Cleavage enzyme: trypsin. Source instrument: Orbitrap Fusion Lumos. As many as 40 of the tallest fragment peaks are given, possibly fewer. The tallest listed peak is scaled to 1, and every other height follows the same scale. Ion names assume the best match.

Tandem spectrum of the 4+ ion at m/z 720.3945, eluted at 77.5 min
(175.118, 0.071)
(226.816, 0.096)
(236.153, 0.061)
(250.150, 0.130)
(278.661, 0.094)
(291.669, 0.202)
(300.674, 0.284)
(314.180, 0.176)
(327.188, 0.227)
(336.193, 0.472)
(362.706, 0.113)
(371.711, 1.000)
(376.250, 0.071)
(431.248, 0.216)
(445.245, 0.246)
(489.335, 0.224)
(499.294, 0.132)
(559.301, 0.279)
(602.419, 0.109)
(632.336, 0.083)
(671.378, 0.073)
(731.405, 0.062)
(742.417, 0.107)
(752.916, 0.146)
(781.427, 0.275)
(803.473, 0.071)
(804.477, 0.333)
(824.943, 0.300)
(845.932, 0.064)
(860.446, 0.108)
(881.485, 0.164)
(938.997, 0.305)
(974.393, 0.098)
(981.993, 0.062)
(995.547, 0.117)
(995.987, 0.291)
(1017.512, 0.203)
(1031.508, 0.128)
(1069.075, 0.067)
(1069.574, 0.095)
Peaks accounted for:
- 175.118: y1
- 250.150: b2(2+)
- 291.669: b3-H2O(2+)
- 300.674: b3(2+)
- 327.188: b4-H2O(2+)
- 336.193: b4(2+)
- 362.706: b5-H2O(2+)
- 371.711: b5(2+)
- 445.245: b6(2+)
- 499.294: b2
- 559.301: b8(2+)
- 632.336: y6
- 671.378: b4
- 731.405: y7
- 742.417: b5
- 752.916: y11(2+)
- 781.427: y12(2+)
- 824.943: y13(2+)
- 860.446: y8
- 881.485: y14(2+)
- 938.997: y15(2+)
- 995.547: y16(2+)
- 1069.075: y17(2+)
- 1069.574: y17(2+) 13C
Best candidate: (+304.21)-GHTAAFIDLSGPK(+304.21)DEVSAALDR
Probability: 99%
Close rivals: nothing close
Mods: a TMTpro tag on the N-terminus and a TMTpro tag on K13 | Error: +0.3 ppm | Share of listed intensity explained: 69% | Bonds covered: 14 of 21 | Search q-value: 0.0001 | Order not shown by the fragments: G1-H2, P12-D14, S17-D21